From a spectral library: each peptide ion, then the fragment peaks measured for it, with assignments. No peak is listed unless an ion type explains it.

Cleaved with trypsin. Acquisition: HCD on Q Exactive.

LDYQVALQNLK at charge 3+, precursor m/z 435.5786
101.071 (215) imm Q, 129.102 (235) y1-H2O, 130.087 (147) y1-NH3, 136.076 (761) imm Y, 147.113 (292) y1,
201.124 (199) a2, 229.118 (242) b2, 242.149 (162) int LQ, 243.108 (140) int QN, 251.103 (194) int DY-CO,
260.196 (134) y2, 279.097 (102) int DY, 292.129 (521) int YQ, 356.194 (260) int LQN, 374.240 (299) y3,
391.198 (113) int YQV, 392.180 (245) b3, 407.157 (110) int DYQ, 484.288 (171) y4-H2O, 485.274 (357) y4-NH3,
502.300 (326) y4, 506.221 (90) int DYQV, 520.240 (434) b4, 615.383 (999) y5, 619.313 (226) b5,
686.423 (501) y6
Confidence: 99%

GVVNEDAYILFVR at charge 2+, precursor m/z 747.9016
120.081 (555) imm F, 129.103 (808) a2, 136.076 (405) imm Y, 157.097 (595) b2, 175.119 (454) y1,
214.119 (337) int VN, 233.165 (244) int LF-CO, 244.093 (205) int NE, 256.167 (203) b3, 261.160 (274) int LF,
421.256 (315) y3, 534.342 (468) y4, 647.428 (412) y5, 810.494 (577) y6, 881.527 (664) y7,
996.551 (999) y8, 1125.593 (648) y9, 1239.641 (939) y10
Confidence: 99%

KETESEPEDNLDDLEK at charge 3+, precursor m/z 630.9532
102.056 (293) imm E, 129.103 (367) y1-H2O, 130.087 (172) y1-NH3, 147.113 (436) y1, 199.108 (232) int EP-CO,
227.103 (385) int EP, 240.135 (113) b2-H2O, 258.145 (258) b2, 276.156 (177) y2, 342.130 (293) int PED,
344.146 (118) b6-NH3^2+, 389.239 (173) y3, 488.235 (213) b4, 504.269 (209) y4, 557.260 (183) b5-H2O,
575.266 (168) b5, 585.271 (158) y10-H2O^2+, 585.766 (273) y10-NH3^2+, 594.276 (447) y10^2+, 619.294 (593) y5,
686.303 (293) b6-H2O, 704.310 (999) b6, 732.375 (341) y6, 846.426 (265) y7, 961.448 (468) y8,
1045.433 (133) b9, 1090.495 (204) y9
Confidence: 99%

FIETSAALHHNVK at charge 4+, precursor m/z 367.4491
110.072 (415) imm H, 120.081 (999) imm F, 129.103 (375) y1-H2O, 130.087 (228) y1-NH3, 147.113 (350) y1,
233.165 (417) a2, 261.160 (183) b2, 317.675 (244) y5^2+, 374.217 (123) y6^2+, 409.735 (211) y7^2+,
445.257 (104) y8^2+, 488.769 (93) y9^2+, 497.284 (161) y4, 634.343 (164) y5
Confidence: 99%